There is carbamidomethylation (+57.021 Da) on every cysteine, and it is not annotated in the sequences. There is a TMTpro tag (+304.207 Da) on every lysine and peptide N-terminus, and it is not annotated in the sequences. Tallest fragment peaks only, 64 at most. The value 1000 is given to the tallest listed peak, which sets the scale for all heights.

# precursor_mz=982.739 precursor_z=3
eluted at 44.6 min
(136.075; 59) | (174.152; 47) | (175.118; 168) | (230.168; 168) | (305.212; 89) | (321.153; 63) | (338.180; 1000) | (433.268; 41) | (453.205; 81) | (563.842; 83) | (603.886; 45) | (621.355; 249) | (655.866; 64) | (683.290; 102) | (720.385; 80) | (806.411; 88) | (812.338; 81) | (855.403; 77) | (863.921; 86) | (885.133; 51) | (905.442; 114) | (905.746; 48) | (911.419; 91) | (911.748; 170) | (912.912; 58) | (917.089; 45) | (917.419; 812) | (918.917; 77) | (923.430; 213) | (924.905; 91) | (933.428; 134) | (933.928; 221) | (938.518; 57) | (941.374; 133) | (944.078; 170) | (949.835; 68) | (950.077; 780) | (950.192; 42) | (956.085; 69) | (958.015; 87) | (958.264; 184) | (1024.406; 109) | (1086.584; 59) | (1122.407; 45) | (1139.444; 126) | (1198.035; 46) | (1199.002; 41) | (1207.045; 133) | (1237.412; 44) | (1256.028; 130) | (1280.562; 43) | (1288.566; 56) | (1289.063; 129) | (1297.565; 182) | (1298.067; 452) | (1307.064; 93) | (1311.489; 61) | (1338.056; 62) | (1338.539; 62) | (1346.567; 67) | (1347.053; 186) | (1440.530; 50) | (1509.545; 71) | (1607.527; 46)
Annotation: y1 +R = 175.118, y2 +Y = 338.180, y3 +D = 453.205, y5 +TE = 683.290, y6 +E = 812.338, y7 +E = 941.374, y9 +DT[Phospho] = 1237.412, b1 +Q = 433.268, b4 2+ +KFN = 563.842, b5 2+ +D = 621.355, b9 2+ = 855.403, b10 2+ +D = 912.912, y2-NH3 = 321.153, y8-H3PO4 = 1024.406, y9-H3PO4 = 1139.444, y11-H3PO4 = 1311.489, y12-H3PO4 = 1440.530, y13-H3PO4 = 1607.527, b6-H3PO4 2+ = 655.866, b7-H3PO4 2+ = 720.385, b9-H3PO4 2+ = 806.411, b10-H3PO4 2+ = 863.921, b16-H3PO4 2+ = 1256.028, p-H3PO4 3+ = 950.077, immonium Y = 136.075, whole tag = 305.212
Shortlist:
1) QKFNDS[Phospho]EGDDT[Phospho]EETEDYR (99%)
PTMs: phosphorylation on S6 and phosphorylation on T11
Formula: C104[13C]14H180N26[15N]4O53P2
Calculated monoisotopic mass: 2945.2138 Da
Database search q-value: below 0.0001
Precursor neutral mass: 2945.195 Da
Residues the ladder does not order: K2-N4, S6-D9, T14-E15

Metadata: Species listed for the study: Homo sapiens and Bos taurus. Sample details: strain: Expi293; material: cell line tryptic peptides; treatment: pooled quench conditions; extract: phosphopeptide enriched (Zr IMAC); pooled channels: Tris, hydroxylamine, methylamine quench. Digestion was done with trypsin. The instrument in this experiment was Orbitrap Ascend; ions were fragmented by HCD.